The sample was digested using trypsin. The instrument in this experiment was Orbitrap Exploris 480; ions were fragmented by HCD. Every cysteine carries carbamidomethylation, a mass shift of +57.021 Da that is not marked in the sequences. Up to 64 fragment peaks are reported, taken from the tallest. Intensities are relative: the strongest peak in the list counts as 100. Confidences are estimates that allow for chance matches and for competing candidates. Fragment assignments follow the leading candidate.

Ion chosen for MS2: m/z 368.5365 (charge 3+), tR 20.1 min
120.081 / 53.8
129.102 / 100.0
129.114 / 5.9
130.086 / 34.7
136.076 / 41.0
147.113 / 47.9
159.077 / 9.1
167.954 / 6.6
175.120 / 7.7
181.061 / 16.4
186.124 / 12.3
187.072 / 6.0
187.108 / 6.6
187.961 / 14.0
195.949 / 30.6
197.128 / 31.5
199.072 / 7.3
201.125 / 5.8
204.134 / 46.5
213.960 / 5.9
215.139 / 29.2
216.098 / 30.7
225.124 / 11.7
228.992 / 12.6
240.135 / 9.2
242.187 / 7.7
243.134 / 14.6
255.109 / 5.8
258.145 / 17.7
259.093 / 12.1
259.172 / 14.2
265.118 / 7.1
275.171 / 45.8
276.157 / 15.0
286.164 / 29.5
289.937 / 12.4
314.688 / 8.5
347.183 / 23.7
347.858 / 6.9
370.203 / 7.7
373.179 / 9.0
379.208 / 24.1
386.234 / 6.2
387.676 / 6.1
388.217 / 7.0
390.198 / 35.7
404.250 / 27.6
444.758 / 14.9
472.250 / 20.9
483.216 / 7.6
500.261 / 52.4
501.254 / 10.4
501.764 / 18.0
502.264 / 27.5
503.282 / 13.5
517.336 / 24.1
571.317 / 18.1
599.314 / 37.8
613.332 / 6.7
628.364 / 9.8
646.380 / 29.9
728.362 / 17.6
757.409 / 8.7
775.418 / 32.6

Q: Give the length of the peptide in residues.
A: 9 residues in total.

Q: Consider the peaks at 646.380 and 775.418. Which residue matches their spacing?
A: A residue mass of 129.043, that of glutamate (E), matches the observed gap of 129.038.

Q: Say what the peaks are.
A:
ion	m/z
y1	147.113
y2	276.157
y3	404.250
y4	517.336
y4²⁺	259.172
y5	646.380
y6	775.418
y6²⁺	388.217
y7²⁺	444.758
b2	216.098
y1-H2O	129.102
y1-NH3	130.086
y2-H2O	258.145
y5-H2O	628.364
y5-H2O²⁺	314.688
y6-H2O	757.409
y6-H2O²⁺	379.208
b2-NH3	199.072

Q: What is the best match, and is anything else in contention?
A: SQLEEIKEK - 0.99